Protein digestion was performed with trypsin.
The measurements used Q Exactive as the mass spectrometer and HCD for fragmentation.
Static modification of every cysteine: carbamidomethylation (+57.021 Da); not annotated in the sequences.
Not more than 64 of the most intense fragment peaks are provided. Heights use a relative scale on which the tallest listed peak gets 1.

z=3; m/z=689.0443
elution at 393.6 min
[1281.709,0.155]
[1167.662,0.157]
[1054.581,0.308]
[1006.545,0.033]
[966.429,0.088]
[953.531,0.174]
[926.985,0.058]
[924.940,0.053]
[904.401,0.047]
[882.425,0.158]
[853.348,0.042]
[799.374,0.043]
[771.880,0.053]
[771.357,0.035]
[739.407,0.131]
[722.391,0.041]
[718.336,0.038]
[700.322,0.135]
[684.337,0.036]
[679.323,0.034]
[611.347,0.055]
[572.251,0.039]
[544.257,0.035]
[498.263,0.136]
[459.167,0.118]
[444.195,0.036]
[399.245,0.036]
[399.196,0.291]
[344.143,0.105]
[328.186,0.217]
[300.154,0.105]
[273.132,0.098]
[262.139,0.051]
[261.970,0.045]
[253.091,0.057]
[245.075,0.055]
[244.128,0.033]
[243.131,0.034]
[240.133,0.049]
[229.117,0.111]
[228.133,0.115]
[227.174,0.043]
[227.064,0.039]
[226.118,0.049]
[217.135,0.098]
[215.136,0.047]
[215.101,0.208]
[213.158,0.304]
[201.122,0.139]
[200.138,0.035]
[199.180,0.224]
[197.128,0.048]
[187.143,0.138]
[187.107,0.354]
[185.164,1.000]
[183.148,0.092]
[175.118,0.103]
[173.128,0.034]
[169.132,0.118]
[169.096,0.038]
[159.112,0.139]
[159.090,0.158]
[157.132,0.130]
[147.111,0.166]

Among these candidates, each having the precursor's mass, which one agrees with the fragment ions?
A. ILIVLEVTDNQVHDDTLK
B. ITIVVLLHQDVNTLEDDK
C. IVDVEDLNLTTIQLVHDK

Answer: C

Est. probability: 99%
Assigned peaks:
147.111  y1
185.164  a2
187.107  internal VD-CO
187.143  internal LT-CO
197.128  internal LT-H2O
200.138  internal LN-CO
201.122  internal VE-CO
213.158  b2
215.101  internal VD
215.136  internal LT
227.064  internal ED-H2O
228.133  internal LN
229.117  internal VE
244.128  y2-H2O
245.075  internal ED
253.091  internal HD
262.139  y2
328.186  b3
344.143  internal DVE
399.196  y3
459.167  internal DVED
498.263  y4
611.347  y5
722.391  y6-NH3
739.407  y6
926.985  y16 2+
953.531  y8
1054.581  y9
1167.662  y10
1281.709  y11